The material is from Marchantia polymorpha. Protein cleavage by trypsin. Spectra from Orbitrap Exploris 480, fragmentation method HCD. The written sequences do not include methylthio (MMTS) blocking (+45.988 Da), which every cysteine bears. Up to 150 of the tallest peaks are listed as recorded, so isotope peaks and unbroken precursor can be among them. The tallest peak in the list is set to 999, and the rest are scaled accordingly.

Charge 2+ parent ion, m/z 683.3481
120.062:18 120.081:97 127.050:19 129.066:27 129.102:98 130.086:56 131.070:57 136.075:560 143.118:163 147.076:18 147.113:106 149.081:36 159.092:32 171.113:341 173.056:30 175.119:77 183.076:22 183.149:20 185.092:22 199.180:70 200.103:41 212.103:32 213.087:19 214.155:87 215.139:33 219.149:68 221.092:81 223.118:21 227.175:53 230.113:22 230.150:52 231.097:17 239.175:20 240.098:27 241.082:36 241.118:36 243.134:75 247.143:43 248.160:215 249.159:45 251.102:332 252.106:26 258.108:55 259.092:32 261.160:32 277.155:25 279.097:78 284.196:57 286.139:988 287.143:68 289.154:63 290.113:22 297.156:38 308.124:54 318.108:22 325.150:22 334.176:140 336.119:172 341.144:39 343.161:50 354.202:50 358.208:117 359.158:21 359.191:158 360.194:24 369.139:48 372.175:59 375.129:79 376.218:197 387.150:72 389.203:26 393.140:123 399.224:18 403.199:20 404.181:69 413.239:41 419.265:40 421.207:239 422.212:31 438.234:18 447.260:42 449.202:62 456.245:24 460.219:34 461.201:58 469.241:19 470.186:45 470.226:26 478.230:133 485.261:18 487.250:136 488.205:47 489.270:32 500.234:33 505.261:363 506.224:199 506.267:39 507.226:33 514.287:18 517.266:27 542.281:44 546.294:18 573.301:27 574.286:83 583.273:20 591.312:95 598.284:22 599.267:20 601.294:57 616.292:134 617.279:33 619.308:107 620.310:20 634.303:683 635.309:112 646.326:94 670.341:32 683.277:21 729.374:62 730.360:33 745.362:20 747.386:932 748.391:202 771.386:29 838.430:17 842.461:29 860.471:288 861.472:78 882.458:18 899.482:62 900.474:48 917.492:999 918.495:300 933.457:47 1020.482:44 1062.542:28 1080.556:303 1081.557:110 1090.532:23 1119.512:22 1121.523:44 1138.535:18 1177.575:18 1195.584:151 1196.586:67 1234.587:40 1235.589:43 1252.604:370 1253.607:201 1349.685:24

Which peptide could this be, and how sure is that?
LGDYGLIEEQTK (prob. 99%)

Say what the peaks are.
y1-H2O (129.102) | y1-NH3 (130.086) | imm. Y (136.075) | a2 (143.118) | y1 (147.113) | b2 (171.113) | int(GD) (173.056) | int(LI-CO) (199.180) | int(QT-H2O) (212.103) | int(IE-CO) (215.139) | int(YG) (221.092) | int(LI) (227.175) | int(QT) (230.113) | y2-H2O (230.150) | int(EE-CO) (231.097) | int(EQ-H2O) (240.098) | int(EE-H2O) (241.082) | int(IE) (243.134) | y2 (248.160) | int(DY-CO) (251.102) | int(DY-CO) isotope (252.106) | int(EQ) (258.108) | int(EE) (259.092) | int(DY) (279.097) | int(GLI) (284.196) | b3 (286.139) | b3 isotope (287.143) | int(YGL) (334.176) | int(GDY) (336.119) | int(EQT-H2O) (341.144) | y3-H2O (358.208) | int(EQT) (359.158) | y3-NH3 (359.191) | y3-NH3 isotope (360.194) | int(EEQ-H2O) (369.139) | int(IEE) (372.175) | y3 (376.218) | int(EEQ) (387.150) | int(GDYG) (393.140) | int(GLIE) (413.239) | a4 (421.207) | a4 isotope (422.212) | int(YGLI) (447.260) | b4 (449.202) | a5 (478.230) | int(LIEE) (485.261) | y4-H2O (487.250) | int(IEEQ) (500.234) | y4 (505.261) | b5 (506.224) | y4 isotope (506.267) | b5 isotope (507.226) | a6 (591.312) | b6-H2O (601.294) | y5-H2O (616.292) | y5-NH3 (617.279) | b6 (619.308) | b6 isotope (620.310) | y5 (634.303) | y5 isotope (635.309) | y6-H2O (729.374) | y6-NH3 (730.360) | y6 (747.386) | y6 isotope (748.391) | y7-H2O (842.461) | y7 (860.471) | y7 isotope (861.472) | y8-H2O (899.482) | y8-NH3 (900.474) | y8 (917.492) | y8 isotope (918.495) | y9-H2O (1062.542) | y9 (1080.556) | y9 isotope (1081.557) | y10-H2O (1177.575) | y10 (1195.584) | y10 isotope (1196.586) | y11-H2O (1234.587) | y11-H2O isotope (1235.589) | y11 (1252.604) | y11 isotope (1253.607)

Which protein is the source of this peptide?
non-specific serine/threonine protein kinase (AXG93_523s1220, A0A176VW87), residues 558 to 569; number of other genes with the same peptide: 1.